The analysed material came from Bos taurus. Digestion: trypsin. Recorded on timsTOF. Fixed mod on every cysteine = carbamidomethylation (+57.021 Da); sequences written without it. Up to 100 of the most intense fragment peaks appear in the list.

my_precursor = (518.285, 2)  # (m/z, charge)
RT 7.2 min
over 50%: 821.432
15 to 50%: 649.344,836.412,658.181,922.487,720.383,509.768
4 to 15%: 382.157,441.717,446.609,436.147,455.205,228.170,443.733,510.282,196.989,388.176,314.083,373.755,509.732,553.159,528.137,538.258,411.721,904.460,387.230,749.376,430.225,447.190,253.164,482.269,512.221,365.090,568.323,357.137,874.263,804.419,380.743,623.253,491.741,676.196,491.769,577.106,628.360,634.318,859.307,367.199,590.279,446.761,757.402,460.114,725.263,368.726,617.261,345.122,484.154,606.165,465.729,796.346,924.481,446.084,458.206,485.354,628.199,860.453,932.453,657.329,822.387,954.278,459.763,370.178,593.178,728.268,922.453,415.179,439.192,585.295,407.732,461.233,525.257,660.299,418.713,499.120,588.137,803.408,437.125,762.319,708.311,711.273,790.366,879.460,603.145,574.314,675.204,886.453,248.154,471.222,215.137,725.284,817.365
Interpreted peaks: y6 = 649.344, y7 +A = 720.383, y8 +T = 821.432, y9 +T = 922.487, b2 +LT = 215.137, b4 +TA = 387.230, y2-H2O = 228.170, y8-H2O = 803.408, y8-NH3 = 804.419, y9-H2O = 904.460, b6-NH3 = 585.295, precursor-NH3^2 = 509.768
Best hit: LTTASQTSVK
Certainty: 90%
Explained intensity: 25%; Source protein: Nucleolar protein 7 (NOL7, Q3SZ46); Location: 121-130; Species: Bos taurus